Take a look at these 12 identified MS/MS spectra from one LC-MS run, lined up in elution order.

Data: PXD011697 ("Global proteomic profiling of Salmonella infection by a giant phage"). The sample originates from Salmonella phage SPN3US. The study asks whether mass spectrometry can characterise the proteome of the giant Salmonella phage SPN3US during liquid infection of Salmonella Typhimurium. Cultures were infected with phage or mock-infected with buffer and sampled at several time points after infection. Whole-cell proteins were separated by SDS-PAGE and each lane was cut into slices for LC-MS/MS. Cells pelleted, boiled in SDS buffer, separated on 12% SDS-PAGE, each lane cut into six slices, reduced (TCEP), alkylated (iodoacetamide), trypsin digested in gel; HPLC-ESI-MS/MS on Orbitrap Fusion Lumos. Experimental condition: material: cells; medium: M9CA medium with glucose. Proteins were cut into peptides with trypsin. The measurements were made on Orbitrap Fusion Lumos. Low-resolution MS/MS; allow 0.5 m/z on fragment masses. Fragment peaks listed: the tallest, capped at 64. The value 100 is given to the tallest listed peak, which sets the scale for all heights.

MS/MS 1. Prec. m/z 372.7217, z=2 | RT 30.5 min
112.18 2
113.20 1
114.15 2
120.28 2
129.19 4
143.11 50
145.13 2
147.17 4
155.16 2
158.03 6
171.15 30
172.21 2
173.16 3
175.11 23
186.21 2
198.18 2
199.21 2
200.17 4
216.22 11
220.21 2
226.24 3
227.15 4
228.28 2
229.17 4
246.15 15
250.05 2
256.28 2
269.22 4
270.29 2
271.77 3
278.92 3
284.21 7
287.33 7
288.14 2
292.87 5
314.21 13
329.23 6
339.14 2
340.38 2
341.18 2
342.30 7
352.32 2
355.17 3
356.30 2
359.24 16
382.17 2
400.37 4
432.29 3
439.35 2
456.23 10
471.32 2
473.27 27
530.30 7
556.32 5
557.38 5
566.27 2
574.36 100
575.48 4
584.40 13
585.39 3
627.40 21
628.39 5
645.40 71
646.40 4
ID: VATNLAR
Chance of being right: 0.99
Calculated mass: 743.4290 Da
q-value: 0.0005
Stretches of unproven order: none
Labelled peaks:
112.18 2 ?
113.20 1 ?
114.15 2 ?
120.28 2 ?
129.19 4 ?
143.11 50 a2
145.13 2 ?
147.17 4 ?
155.16 2 ?
158.03 6 ?
171.15 30 b2
172.21 2 ?
173.16 3 ?
175.11 23 y1
186.21 2 ?
198.18 2 ?
199.21 2 ?
200.17 4 ?
216.22 11 ?
220.21 2 ?
226.24 3 ?
227.15 4 ?
228.28 2 ?
229.17 4 y2-NH3
246.15 15 y2
250.05 2 ?
256.28 2 ?
269.22 4 ?
270.29 2 ?
271.77 3 ?
278.92 3 ?
284.21 7 ?
287.33 7 ?
288.14 2 ?
292.87 5 ?
314.21 13 y6-H2O++
329.23 6 ?
339.14 2 ?
340.38 2 ?
341.18 2 ?
342.30 7 y3-NH3
352.32 2 ?
355.17 3 ?
356.30 2 ?
359.24 16 y3
382.17 2 ?
400.37 4 ?
432.29 3 ?
439.35 2 ?
456.23 10 y4-NH3
471.32 2 ?
473.27 27 y4
530.30 7 ?
556.32 5 y5-H2O
557.38 5 ?
566.27 2 ?
574.36 100 y5
575.48 4 y5 isotope
584.40 13 ?
585.39 3 ?
627.40 21 y6-H2O
628.39 5 ?
645.40 71 y6
646.40 4 y6 isotope

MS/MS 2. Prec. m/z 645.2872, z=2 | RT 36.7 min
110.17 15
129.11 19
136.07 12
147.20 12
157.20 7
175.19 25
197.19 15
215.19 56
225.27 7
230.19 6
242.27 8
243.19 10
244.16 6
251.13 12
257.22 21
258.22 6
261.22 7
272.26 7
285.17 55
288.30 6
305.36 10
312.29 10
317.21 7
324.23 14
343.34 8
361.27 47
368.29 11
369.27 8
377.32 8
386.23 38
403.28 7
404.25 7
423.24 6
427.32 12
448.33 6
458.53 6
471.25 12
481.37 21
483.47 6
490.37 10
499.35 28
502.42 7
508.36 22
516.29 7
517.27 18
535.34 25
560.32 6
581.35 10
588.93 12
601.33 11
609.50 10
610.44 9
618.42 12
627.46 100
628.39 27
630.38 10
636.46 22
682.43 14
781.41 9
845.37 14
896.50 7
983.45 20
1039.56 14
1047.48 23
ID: EISDYM(+15.99)SATTR
Chance of being right: 0.99
Calculated mass: 1288.5605 Da
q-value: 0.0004
Stretches of unproven order: E1-I2, S3-D4
Labelled peaks:
110.17 15 ?
129.11 19 ?
136.07 12 imm Y
147.20 12 ?
157.20 7 y1-H2O
175.19 25 y1
197.19 15 ?
215.19 56 a2
225.27 7 b2-H2O
230.19 6 ?
242.27 8 ?
243.19 10 b2
244.16 6 ?
251.13 12 ?
257.22 21 ?
258.22 6 ?
261.22 7 ?
272.26 7 ?
285.17 55 ?
288.30 6 ?
305.36 10 ?
312.29 10 b3-H2O
317.21 7 ?
324.23 14 ?
343.34 8 ?
361.27 47 ?
368.29 11 ?
369.27 8 ?
377.32 8 y3
386.23 38 ?
403.28 7 ?
404.25 7 ?
423.24 6 y7++
427.32 12 b4-H2O
448.33 6 y4
458.53 6 ?
471.25 12 ?
481.37 21 ?
483.47 6 ?
490.37 10 ?
499.35 28 ?
502.42 7 ?
508.36 22 ?
516.29 7 ?
517.27 18 ?
535.34 25 y5
560.32 6 ?
581.35 10 ?
588.93 12 ?
601.33 11 ?
609.50 10 ?
610.44 9 ?
618.42 12 ?
627.46 100 ?
628.39 27 ?
630.38 10 ?
636.46 22 prec-H2O++
682.43 14 y6
781.41 9 ?
845.37 14 y7
896.50 7 ?
983.45 20 ?
1039.56 14 ?
1047.48 23 y9

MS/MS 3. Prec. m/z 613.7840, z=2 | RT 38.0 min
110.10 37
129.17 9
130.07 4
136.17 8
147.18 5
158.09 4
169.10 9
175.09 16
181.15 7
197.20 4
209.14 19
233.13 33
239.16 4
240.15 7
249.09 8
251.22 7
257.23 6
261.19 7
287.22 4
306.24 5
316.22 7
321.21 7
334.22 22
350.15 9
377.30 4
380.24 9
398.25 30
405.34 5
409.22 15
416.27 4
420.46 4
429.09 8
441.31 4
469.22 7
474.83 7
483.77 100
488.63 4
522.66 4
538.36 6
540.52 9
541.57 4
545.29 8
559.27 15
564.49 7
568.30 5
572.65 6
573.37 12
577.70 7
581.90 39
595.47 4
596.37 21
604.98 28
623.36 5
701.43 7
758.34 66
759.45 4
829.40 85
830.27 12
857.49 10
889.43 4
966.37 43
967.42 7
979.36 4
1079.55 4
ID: M(+15.99)LHAGYEAYR
Chance of being right: 0.99
Calculated mass: 1225.5550 Da
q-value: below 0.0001
Species: Salmonella phage
Stretches of unproven order: none
Labelled peaks:
110.10 37 imm H
129.17 9 ?
130.07 4 ?
136.17 8 imm Y
147.18 5 ?
158.09 4 y1-NH3
169.10 9 ?
175.09 16 y1
181.15 7 ?
197.20 4 ?
209.14 19 ?
233.13 33 a2
239.16 4 ?
240.15 7 ?
249.09 8 ?
251.22 7 ?
257.23 6 ?
261.19 7 b2
287.22 4 ?
306.24 5 ?
316.22 7 ?
321.21 7 y2-NH3
334.22 22 ?
350.15 9 ?
377.30 4 ?
380.24 9 b3-H2O
398.25 30 b3
405.34 5 ?
409.22 15 y3
416.27 4 ?
420.46 4 ?
429.09 8 ?
441.31 4 a4
469.22 7 b4
474.83 7 ?
483.77 100 y8++
488.63 4 ?
522.66 4 ?
538.36 6 y4
540.52 9 y9++
541.57 4 ?
545.29 8 ?
559.27 15 ?
564.49 7 ?
568.30 5 ?
572.65 6 ?
573.37 12 ?
577.70 7 ?
581.90 39 ?
595.47 4 ?
596.37 21 ?
604.98 28 prec-H2O++
623.36 5 ?
701.43 7 y5
758.34 66 y6
759.45 4 y6 isotope
829.40 85 y7
830.27 12 y7 isotope
857.49 10 ?
889.43 4 b8
966.37 43 y8
967.42 7 y8 isotope
979.36 4 ?
1079.55 4 y9

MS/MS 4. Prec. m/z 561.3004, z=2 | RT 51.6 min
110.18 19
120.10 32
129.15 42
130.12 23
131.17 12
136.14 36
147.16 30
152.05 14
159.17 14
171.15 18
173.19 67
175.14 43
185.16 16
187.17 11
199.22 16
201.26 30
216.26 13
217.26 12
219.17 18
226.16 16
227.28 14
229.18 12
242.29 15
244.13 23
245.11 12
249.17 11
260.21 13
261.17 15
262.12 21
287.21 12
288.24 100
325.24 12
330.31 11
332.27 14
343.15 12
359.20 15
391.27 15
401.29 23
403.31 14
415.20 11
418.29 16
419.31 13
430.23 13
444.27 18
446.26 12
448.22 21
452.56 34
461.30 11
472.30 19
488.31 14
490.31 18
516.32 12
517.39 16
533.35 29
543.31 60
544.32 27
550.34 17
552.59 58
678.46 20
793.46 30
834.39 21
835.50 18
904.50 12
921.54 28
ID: SLQDKFDLR
Chance of being right: 0.99
Calculated mass: 1120.5877 Da
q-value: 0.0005
Stretches of unproven order: S1-L2
Labelled peaks:
110.18 19 ?
120.10 32 imm F
129.15 42 ?
130.12 23 ?
131.17 12 ?
136.14 36 ?
147.16 30 ?
152.05 14 ?
159.17 14 ?
171.15 18 ?
173.19 67 a2
175.14 43 y1
185.16 16 ?
187.17 11 ?
199.22 16 ?
201.26 30 b2
216.26 13 ?
217.26 12 ?
219.17 18 ?
226.16 16 ?
227.28 14 ?
229.18 12 ?
242.29 15 ?
244.13 23 ?
245.11 12 ?
249.17 11 ?
260.21 13 ?
261.17 15 ?
262.12 21 ?
287.21 12 ?
288.24 100 y2
325.24 12 ?
330.31 11 ?
332.27 14 ?
343.15 12 ?
359.20 15 ?
391.27 15 ?
401.29 23 ?
403.31 14 y3
415.20 11 ?
418.29 16 ?
419.31 13 ?
430.23 13 ?
444.27 18 b4
446.26 12 ?
448.22 21 ?
452.56 34 ?
461.30 11 y7++
472.30 19 ?
488.31 14 ?
490.31 18 ?
516.32 12 ?
517.39 16 ?
533.35 29 y4-NH3
543.31 60 ?
544.32 27 ?
550.34 17 y4
552.59 58 prec-H2O++
678.46 20 y5
793.46 30 y6
834.39 21 b7
835.50 18 ?
904.50 12 y7-NH3
921.54 28 y7

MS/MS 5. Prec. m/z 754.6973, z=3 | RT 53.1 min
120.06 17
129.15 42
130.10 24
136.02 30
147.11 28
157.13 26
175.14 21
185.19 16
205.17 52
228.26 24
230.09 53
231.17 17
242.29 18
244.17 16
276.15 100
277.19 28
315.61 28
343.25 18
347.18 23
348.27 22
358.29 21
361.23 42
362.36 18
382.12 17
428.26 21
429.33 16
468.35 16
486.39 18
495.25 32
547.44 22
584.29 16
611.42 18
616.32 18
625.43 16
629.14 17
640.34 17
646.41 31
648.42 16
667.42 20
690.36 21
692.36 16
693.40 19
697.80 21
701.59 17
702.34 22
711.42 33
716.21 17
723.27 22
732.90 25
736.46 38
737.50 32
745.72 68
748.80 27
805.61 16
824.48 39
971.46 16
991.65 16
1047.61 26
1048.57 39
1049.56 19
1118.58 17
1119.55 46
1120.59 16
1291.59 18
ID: KGVTPDIIM(+15.99)PTGNEETETGEK
Chance of being right: 0.90
Calculated mass: 2261.0733 Da
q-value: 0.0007
Stretches of unproven order: K1-P5, D6-I7, P10-T11, G12-G19
Labelled peaks:
120.06 17 ?
129.15 42 y1-H2O
130.10 24 ?
136.02 30 ?
147.11 28 y1
157.13 26 ?
175.14 21 ?
185.19 16 ?
205.17 52 ?
228.26 24 ?
230.09 53 ?
231.17 17 ?
242.29 18 b5++
244.17 16 ?
276.15 100 y2
277.19 28 ?
315.61 28 ?
343.25 18 ?
347.18 23 ?
348.27 22 ?
358.29 21 a4
361.23 42 ?
362.36 18 ?
382.12 17 ?
428.26 21 ?
429.33 16 ?
468.35 16 ?
486.39 18 b9++
495.25 32 ?
547.44 22 y10++
584.29 16 ?
611.42 18 ?
616.32 18 ?
625.43 16 ?
629.14 17 ?
640.34 17 ?
646.41 31 y12++
648.42 16 ?
667.42 20 ?
690.36 21 ?
692.36 16 ?
693.40 19 b7-H2O
697.80 21 ?
701.59 17 ?
702.34 22 ?
711.42 33 b7
716.21 17 ?
723.27 22 ?
732.90 25 ?
736.46 38 ?
737.50 32 ?
745.72 68 ?
748.80 27 prec-H2O+++
805.61 16 ?
824.48 39 b8
971.46 16 b9
991.65 16 ?
1047.61 26 ?
1048.57 39 ?
1049.56 19 ?
1118.58 17 ?
1119.55 46 ?
1120.59 16 ?
1291.59 18 y12

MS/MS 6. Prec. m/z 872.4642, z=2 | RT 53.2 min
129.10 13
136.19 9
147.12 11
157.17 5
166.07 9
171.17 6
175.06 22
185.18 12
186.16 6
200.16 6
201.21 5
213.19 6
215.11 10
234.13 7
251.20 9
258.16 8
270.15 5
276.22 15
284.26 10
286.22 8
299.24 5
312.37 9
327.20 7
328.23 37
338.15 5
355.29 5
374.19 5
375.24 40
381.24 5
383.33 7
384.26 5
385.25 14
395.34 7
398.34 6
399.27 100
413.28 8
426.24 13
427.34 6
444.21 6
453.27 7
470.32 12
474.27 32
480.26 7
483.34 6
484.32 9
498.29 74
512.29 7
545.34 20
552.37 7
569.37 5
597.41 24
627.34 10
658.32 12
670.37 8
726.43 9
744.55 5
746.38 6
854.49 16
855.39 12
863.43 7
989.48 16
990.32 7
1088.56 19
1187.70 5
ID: GDATVLVVGADNKVETR
Chance of being right: 0.90
Calculated mass: 1742.9163 Da
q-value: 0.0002
Stretches of unproven order: G1-V5, G9-D11, N12-V14
Labelled peaks:
129.10 13 ?
136.19 9 ?
147.12 11 ?
157.17 5 y1-H2O
166.07 9 ?
171.17 6 ?
175.06 22 y1
185.18 12 ?
186.16 6 ?
200.16 6 ?
201.21 5 ?
213.19 6 ?
215.11 10 ?
234.13 7 ?
251.20 9 ?
258.16 8 y2-H2O
270.15 5 ?
276.22 15 y2
284.26 10 ?
286.22 8 ?
299.24 5 ?
312.37 9 ?
327.20 7 b4-H2O
328.23 37 ?
338.15 5 ?
355.29 5 ?
374.19 5 ?
375.24 40 ?
381.24 5 ?
383.33 7 ?
384.26 5 ?
385.25 14 ?
395.34 7 ?
398.34 6 ?
399.27 100 ?
413.28 8 ?
426.24 13 b5-H2O
427.34 6 ?
444.21 6 b5
453.27 7 ?
470.32 12 ?
474.27 32 ?
480.26 7 ?
483.34 6 ?
484.32 9 ?
498.29 74 ?
512.29 7 ?
545.34 20 ?
552.37 7 ?
569.37 5 ?
597.41 24 ?
627.34 10 ?
658.32 12 ?
670.37 8 b14++
726.43 9 ?
744.55 5 ?
746.38 6 y6
854.49 16 ?
855.39 12 ?
863.43 7 prec-H2O++
989.48 16 y9
990.32 7 y9 isotope
1088.56 19 y10
1187.70 5 y11

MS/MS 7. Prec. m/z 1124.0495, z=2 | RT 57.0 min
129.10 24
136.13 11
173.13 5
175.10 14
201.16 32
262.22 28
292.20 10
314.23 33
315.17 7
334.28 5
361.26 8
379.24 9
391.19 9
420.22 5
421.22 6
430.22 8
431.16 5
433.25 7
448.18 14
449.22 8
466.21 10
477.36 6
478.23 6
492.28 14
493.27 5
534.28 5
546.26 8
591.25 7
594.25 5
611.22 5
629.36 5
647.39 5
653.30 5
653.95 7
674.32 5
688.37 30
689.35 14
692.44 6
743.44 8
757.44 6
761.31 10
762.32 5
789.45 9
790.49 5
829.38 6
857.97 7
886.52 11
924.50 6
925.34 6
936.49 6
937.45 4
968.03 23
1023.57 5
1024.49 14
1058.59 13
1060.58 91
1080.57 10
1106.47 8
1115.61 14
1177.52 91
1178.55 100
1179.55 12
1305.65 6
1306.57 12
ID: AEIYGGTSYKPGSFTPVTESR
Chance of being right: 0.99
Calculated mass: 2246.0855 Da
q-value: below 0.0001
Species: Salmonella phage
Stretches of unproven order: A1-E2, G6-T7, S8-Y9, P16-V17
Labelled peaks:
129.10 24 ?
136.13 11 imm Y
173.13 5 a2
175.10 14 y1
201.16 32 b2
262.22 28 y2
292.20 10 ?
314.23 33 b3
315.17 7 ?
334.28 5 ?
361.26 8 ?
379.24 9 ?
391.19 9 y3
420.22 5 ?
421.22 6 ?
430.22 8 ?
431.16 5 ?
433.25 7 ?
448.18 14 ?
449.22 8 ?
466.21 10 ?
477.36 6 b4
478.23 6 ?
492.28 14 y4
493.27 5 y4 isotope
534.28 5 b5
546.26 8 ?
591.25 7 ?
594.25 5 ?
611.22 5 ?
629.36 5 ?
647.39 5 ?
653.30 5 y12++
653.95 7 ?
674.32 5 b7-H2O
688.37 30 y6
689.35 14 y6 isotope
692.44 6 b7
743.44 8 ?
757.44 6 ?
761.31 10 b8-H2O
762.32 5 ?
789.45 9 y7
790.49 5 y7 isotope
829.38 6 ?
857.97 7 ?
886.52 11 ?
924.50 6 b9-H2O
925.34 6 ?
936.49 6 y8
937.45 4 y8 isotope
968.03 23 ?
1023.57 5 y9
1024.49 14 ?
1058.59 13 ?
1060.58 91 ?
1080.57 10 y10
1106.47 8 ?
1115.61 14 ?
1177.52 91 y11
1178.55 100 ?
1179.55 12 ?
1305.65 6 y12
1306.57 12 ?

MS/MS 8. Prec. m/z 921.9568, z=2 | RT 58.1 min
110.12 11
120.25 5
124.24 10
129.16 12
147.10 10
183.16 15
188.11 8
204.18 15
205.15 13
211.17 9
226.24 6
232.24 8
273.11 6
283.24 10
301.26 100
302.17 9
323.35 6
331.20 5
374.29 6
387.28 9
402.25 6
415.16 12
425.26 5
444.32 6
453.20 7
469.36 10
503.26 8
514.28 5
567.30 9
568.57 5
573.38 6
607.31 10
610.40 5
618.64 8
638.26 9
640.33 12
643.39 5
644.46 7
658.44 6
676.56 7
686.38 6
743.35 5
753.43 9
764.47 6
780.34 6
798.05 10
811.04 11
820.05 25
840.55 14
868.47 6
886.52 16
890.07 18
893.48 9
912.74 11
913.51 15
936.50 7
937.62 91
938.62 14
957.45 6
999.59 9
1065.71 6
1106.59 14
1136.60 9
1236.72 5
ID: GM(+15.99)PLYEHIAELNGTPGK
Chance of being right: 0.99
Calculated mass: 1841.8982 Da
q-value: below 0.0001
Stretches of unproven order: Y5-E6, A9-E10, N12-G13
Labelled peaks:
110.12 11 imm H
120.25 5 ?
124.24 10 ?
129.16 12 y1-H2O
147.10 10 y1
183.16 15 ?
188.11 8 b2-NH3
204.18 15 y2
205.15 13 b2
211.17 9 ?
226.24 6 ?
232.24 8 ?
273.11 6 ?
283.24 10 y3-H2O
301.26 100 y3
302.17 9 b3
323.35 6 ?
331.20 5 ?
374.29 6 ?
387.28 9 a4
402.25 6 y4
415.16 12 b4
425.26 5 ?
444.32 6 ?
453.20 7 ?
469.36 10 ?
503.26 8 ?
514.28 5 ?
567.30 9 ?
568.57 5 ?
573.38 6 y6
607.31 10 ?
610.40 5 ?
618.64 8 ?
638.26 9 ?
640.33 12 ?
643.39 5 ?
644.46 7 ?
658.44 6 ?
676.56 7 ?
686.38 6 y7
743.35 5 ?
753.43 9 ?
764.47 6 ?
780.34 6 ?
798.05 10 ?
811.04 11 y15-H2O++
820.05 25 y15++
840.55 14 ?
868.47 6 y9-H2O
886.52 16 y9
890.07 18 ?
893.48 9 y16++
912.74 11 ?
913.51 15 ?
936.50 7 ?
937.62 91 ?
938.62 14 ?
957.45 6 b8
999.59 9 y10
1065.71 6 ?
1106.59 14 ?
1136.60 9 y11
1236.72 5 ?

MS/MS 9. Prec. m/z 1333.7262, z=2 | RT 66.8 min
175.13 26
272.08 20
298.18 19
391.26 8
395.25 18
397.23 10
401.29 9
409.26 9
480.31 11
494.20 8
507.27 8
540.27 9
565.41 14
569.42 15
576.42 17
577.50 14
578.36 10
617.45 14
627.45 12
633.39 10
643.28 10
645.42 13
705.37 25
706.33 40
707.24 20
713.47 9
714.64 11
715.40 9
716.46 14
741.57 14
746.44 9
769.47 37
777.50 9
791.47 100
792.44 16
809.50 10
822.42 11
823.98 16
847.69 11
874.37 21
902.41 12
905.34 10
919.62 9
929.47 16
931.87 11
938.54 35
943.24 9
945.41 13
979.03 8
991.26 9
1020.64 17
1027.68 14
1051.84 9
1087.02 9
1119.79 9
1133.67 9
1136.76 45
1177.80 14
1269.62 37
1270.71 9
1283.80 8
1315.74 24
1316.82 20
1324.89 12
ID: RVIAETVPSQTTLHLTQPEAVTFK
Chance of being right: 0.90
Calculated mass: 2665.4439 Da
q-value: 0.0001
Stretches of unproven order: R1-E5, T6-V7, P8-T12, P18-E19, T22-K24
Labelled peaks:
175.13 26 ?
272.08 20 ?
298.18 19 ?
391.26 8 ?
395.25 18 y3
397.23 10 ?
401.29 9 ?
409.26 9 ?
480.31 11 ?
494.20 8 y4
507.27 8 ?
540.27 9 ?
565.41 14 y5
569.42 15 b5
576.42 17 ?
577.50 14 ?
578.36 10 ?
617.45 14 ?
627.45 12 ?
633.39 10 ?
643.28 10 ?
645.42 13 ?
705.37 25 ?
706.33 40 ?
707.24 20 ?
713.47 9 ?
714.64 11 ?
715.40 9 ?
716.46 14 ?
741.57 14 a7
746.44 9 ?
769.47 37 b7
777.50 9 ?
791.47 100 y7
792.44 16 y7 isotope
809.50 10 ?
822.42 11 ?
823.98 16 ?
847.69 11 ?
874.37 21 ?
902.41 12 ?
905.34 10 ?
919.62 9 y8
929.47 16 ?
931.87 11 ?
938.54 35 b17++
943.24 9 ?
945.41 13 ?
979.03 8 ?
991.26 9 ?
1020.64 17 y9
1027.68 14 ?
1051.84 9 ?
1087.02 9 ?
1119.79 9 ?
1133.67 9 y10
1136.76 45 b21++
1177.80 14 ?
1269.62 37 ?
1270.71 9 y11
1283.80 8 b12
1315.74 24 ?
1316.82 20 ?
1324.89 12 prec-H2O++

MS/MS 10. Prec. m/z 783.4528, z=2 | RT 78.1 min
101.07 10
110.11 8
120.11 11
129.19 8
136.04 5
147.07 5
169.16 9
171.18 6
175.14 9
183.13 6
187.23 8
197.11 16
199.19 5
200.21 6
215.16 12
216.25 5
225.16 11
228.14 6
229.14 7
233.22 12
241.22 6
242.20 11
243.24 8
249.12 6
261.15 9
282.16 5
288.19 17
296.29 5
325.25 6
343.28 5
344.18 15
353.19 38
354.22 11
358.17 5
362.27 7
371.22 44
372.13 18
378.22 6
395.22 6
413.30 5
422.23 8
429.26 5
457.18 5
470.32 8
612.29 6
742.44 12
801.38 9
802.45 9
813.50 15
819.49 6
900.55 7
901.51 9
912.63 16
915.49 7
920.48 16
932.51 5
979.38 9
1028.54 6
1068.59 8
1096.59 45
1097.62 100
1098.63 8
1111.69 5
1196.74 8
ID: ELQVPVVALSQLNR
Chance of being right: 0.90
Calculated mass: 1564.8937 Da
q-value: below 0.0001
Stretches of unproven order: E1-Q3, P5-V6, A8-N13
Labelled peaks:
101.07 10 ?
110.11 8 ?
120.11 11 ?
129.19 8 ?
136.04 5 ?
147.07 5 ?
169.16 9 ?
171.18 6 ?
175.14 9 y1
183.13 6 ?
187.23 8 ?
197.11 16 ?
199.19 5 ?
200.21 6 ?
215.16 12 a2
216.25 5 ?
225.16 11 b2-H2O
228.14 6 ?
229.14 7 ?
233.22 12 ?
241.22 6 ?
242.20 11 ?
243.24 8 ?
249.12 6 ?
261.15 9 ?
282.16 5 ?
288.19 17 ?
296.29 5 ?
325.25 6 ?
343.28 5 a3
344.18 15 ?
353.19 38 b3-H2O
354.22 11 ?
358.17 5 ?
362.27 7 ?
371.22 44 b3
372.13 18 ?
378.22 6 ?
395.22 6 ?
413.30 5 ?
422.23 8 ?
429.26 5 ?
457.18 5 ?
470.32 8 b4
612.29 6 ?
742.44 12 ?
801.38 9 y7
802.45 9 ?
813.50 15 ?
819.49 6 b8-NH3
900.55 7 y8
901.51 9 ?
912.63 16 ?
915.49 7 ?
920.48 16 ?
932.51 5 b9-NH3
979.38 9 ?
1028.54 6 ?
1068.59 8 ?
1096.59 45 y10
1097.62 100 ?
1098.63 8 ?
1111.69 5 ?
1196.74 8 ?

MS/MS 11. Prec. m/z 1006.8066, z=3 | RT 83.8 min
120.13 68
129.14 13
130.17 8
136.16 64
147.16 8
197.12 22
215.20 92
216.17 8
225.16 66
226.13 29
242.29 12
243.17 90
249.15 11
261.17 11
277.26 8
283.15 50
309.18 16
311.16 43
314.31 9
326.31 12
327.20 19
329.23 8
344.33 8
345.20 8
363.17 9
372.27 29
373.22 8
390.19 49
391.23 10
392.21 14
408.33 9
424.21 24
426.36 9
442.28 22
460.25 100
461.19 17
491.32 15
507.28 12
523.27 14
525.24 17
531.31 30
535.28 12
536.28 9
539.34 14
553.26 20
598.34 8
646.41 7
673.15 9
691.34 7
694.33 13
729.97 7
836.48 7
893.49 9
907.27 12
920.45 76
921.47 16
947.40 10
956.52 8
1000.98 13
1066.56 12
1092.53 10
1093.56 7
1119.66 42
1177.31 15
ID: EIFYIDPQTVGYWEGKGDPEYAPSEK
Chance of being right: 0.99
Calculated mass: 3017.3971 Da
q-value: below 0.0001
Species: Salmonella phage
Stretches of unproven order: E1-I2, P7-T9, G11-K16, G17-D18, P19-E20, S24-E25
Labelled peaks:
120.13 68 imm F
129.14 13 y1-H2O
130.17 8 ?
136.16 64 imm Y
147.16 8 y1
197.12 22 ?
215.20 92 a2
216.17 8 ?
225.16 66 b2-H2O
226.13 29 ?
242.29 12 ?
243.17 90 b2
249.15 11 ?
261.17 11 ?
277.26 8 b4++
283.15 50 ?
309.18 16 ?
311.16 43 ?
314.31 9 ?
326.31 12 ?
327.20 19 ?
329.23 8 ?
344.33 8 ?
345.20 8 ?
363.17 9 y3
372.27 29 b3-H2O
373.22 8 b3-H2O isotope
390.19 49 b3
391.23 10 b3 isotope
392.21 14 ?
408.33 9 ?
424.21 24 ?
426.36 9 ?
442.28 22 y4-H2O
460.25 100 y4
461.19 17 y4 isotope
491.32 15 ?
507.28 12 ?
523.27 14 ?
525.24 17 a4
531.31 30 y5
535.28 12 b4-H2O
536.28 9 ?
539.34 14 ?
553.26 20 b4
598.34 8 ?
646.41 7 ?
673.15 9 ?
691.34 7 ?
694.33 13 y6
729.97 7 ?
836.48 7 ?
893.49 9 ?
907.27 12 y16++
920.45 76 y8
921.47 16 y8 isotope
947.40 10 y17-H2O++
956.52 8 y17++
1000.98 13 prec-H2O+++
1066.56 12 ?
1092.53 10 y10
1093.56 7 y10 isotope
1119.66 42 y20++
1177.31 15 y21++

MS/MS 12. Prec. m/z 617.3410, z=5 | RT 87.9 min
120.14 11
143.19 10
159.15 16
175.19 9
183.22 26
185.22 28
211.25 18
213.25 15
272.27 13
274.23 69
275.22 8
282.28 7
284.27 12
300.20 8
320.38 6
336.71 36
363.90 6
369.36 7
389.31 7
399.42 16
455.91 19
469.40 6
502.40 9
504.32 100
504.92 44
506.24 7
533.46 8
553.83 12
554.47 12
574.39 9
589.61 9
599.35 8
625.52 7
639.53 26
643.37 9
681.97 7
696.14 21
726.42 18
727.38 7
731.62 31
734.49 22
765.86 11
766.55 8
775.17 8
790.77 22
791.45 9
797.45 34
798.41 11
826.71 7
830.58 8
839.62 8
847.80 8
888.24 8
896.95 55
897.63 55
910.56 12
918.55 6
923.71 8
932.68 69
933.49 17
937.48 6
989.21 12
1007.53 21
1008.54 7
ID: VLALAALHHHVDLASEDALVPLASHLDVR
Chance of being right: 0.99
Calculated mass: 3081.6724 Da
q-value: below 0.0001
Stretches of unproven order: V1-L2, L4-L13
Labelled peaks:
120.14 11 ?
143.19 10 ?
159.15 16 ?
175.19 9 y1
183.22 26 ?
185.22 28 a2
211.25 18 ?
213.25 15 b2
272.27 13 ?
274.23 69 y2
275.22 8 ?
282.28 7 ?
284.27 12 b3
300.20 8 ?
320.38 6 y5++
336.71 36 ?
363.90 6 y6++
369.36 7 a4
389.31 7 y3
399.42 16 y7++
455.91 19 y8++
469.40 6 ?
502.40 9 y4
504.32 100 y9++
504.92 44 ?
506.24 7 ?
533.46 8 ?
553.83 12 y10++
554.47 12 ?
574.39 9 ?
589.61 9 ?
599.35 8 ?
625.52 7 ?
639.53 26 b12++ or y5
643.37 9 ?
681.97 7 ?
696.14 21 b13++
726.42 18 y6
727.38 7 y6 isotope
731.62 31 b14++
734.49 22 ?
765.86 11 ?
766.55 8 ?
775.17 8 b15++
790.77 22 ?
791.45 9 ?
797.45 34 y7
798.41 11 y7 isotope
826.71 7 ?
830.58 8 b16-H2O++
839.62 8 b16++
847.80 8 ?
888.24 8 b17-H2O++
896.95 55 b17++
897.63 55 ?
910.56 12 y8
918.55 6 ?
923.71 8 b18-H2O++
932.68 69 b18++
933.49 17 ?
937.48 6 ?
989.21 12 b19++
1007.53 21 y9
1008.54 7 y9 isotope